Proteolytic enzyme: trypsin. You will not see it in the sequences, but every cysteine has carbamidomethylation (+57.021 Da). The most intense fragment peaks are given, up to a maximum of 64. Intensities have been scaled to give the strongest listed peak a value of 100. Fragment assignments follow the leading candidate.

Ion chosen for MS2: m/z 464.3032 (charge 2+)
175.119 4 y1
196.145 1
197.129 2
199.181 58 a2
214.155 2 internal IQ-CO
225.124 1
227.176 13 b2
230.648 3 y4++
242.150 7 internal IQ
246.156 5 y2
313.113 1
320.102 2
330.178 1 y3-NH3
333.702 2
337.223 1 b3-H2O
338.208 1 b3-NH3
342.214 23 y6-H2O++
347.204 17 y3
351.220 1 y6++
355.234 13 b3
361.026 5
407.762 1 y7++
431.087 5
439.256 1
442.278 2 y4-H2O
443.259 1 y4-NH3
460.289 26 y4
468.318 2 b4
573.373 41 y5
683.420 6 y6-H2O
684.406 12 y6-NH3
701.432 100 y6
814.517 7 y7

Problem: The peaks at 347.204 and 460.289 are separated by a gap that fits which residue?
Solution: gap=113.085; residue=leucine or isoleucine (L/I); residue mass=113.084

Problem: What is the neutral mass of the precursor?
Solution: Neutral mass: 926.592 Da; formula: (m/z − 1.00728) × 2.

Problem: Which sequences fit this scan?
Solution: LIQLLTAR
Probability: 99%